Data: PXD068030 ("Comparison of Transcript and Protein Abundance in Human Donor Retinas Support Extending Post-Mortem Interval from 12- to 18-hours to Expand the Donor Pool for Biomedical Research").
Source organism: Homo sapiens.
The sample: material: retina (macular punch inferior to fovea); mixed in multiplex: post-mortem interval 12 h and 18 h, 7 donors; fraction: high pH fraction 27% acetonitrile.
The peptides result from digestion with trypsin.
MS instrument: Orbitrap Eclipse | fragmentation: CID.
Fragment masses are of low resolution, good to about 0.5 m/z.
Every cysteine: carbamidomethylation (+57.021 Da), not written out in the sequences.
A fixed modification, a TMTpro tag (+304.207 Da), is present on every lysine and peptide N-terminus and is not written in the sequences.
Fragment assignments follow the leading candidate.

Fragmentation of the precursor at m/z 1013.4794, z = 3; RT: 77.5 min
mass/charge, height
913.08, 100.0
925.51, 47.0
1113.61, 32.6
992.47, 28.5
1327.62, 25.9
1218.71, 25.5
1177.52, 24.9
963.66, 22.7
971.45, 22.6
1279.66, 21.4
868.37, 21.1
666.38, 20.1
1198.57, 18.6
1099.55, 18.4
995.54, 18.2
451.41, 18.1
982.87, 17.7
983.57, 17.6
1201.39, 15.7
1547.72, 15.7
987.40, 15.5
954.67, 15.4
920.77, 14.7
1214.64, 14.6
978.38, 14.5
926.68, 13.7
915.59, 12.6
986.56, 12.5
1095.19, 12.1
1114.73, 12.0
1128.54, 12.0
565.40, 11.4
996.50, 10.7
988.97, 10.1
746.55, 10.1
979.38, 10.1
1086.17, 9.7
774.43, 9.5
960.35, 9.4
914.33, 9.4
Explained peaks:
451.41,y1
565.40,y2
666.38,y3
746.55,y11++
774.43,b10++
868.37,y5
913.08,b12++
920.77,y14++
925.51,y6
926.68,y6 13C
954.67,b13-H2O++
963.66,b13++
971.45,b5
1086.17,b16++
1099.55,b6
1113.61,y8
1114.73,y8 13C
1198.57,b7
1214.64,y9
1327.62,b8
1547.72,b10
Match: FMCEVQVEGYNYTGMGN[Deamidated]STNK
ID confidence: strong, 90%
Not ruled out: FMCEVQVEGYNYTGMGNSTN[Deamidated]K - very weak, 5%
The fragments leave the site open.
Protein: ATP-dependent RNA helicase A (DHX9, Q08211); Species: Homo sapiens; Measured neutral mass: 3037.416 Da